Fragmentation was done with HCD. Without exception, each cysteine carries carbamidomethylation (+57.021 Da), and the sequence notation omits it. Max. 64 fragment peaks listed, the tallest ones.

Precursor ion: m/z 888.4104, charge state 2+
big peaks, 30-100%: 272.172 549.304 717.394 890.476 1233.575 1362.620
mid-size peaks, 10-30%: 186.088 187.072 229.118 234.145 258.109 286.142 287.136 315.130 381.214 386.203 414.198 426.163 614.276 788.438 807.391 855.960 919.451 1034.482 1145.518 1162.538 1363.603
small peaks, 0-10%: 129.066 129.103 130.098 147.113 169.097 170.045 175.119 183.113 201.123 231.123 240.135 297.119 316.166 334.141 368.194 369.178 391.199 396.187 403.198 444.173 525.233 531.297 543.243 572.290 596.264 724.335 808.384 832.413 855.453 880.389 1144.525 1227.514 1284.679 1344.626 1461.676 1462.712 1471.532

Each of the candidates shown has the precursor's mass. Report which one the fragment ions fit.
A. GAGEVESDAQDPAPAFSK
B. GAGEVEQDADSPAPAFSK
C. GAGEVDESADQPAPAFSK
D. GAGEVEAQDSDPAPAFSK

D, i.e. GAGEVEAQDSDPAPAFSK. Tally of matched b and y ions: 15 for A, 15 for B, 12 for C and 19 for D.

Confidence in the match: 0.99
Peaks accounted for: y1 at 147.113, y2 at 234.145, y3 at 381.214, y5 at 549.304, y7 at 717.394, y8 at 832.413, y9 at 919.451, y10 at 1034.482, y11 at 1162.538, y12 at 1233.575, y13 at 1362.620, y14 at 1461.676, b2 at 129.066, b3 at 186.088, b4 at 315.130, b5 at 414.198, b6 at 543.243, b7 at 614.276, b13 at 1227.514, y1-H2O at 129.103, y5-H2O at 531.297, y11-H2O at 1144.525, y11-NH3 at 1145.518, b4-H2O at 297.119, b5-H2O at 396.187, b6-H2O at 525.233, b7-H2O at 596.264, a4 at 287.136, a5 at 386.203, internal PA at 169.097, internal GE at 187.072, internal EV-CO at 201.123, internal EV at 229.118, internal APA at 240.135, internal AGE at 258.109, internal GEV at 286.142, internal PAF at 316.166, internal PAFS at 403.198, internal EAQD at 444.173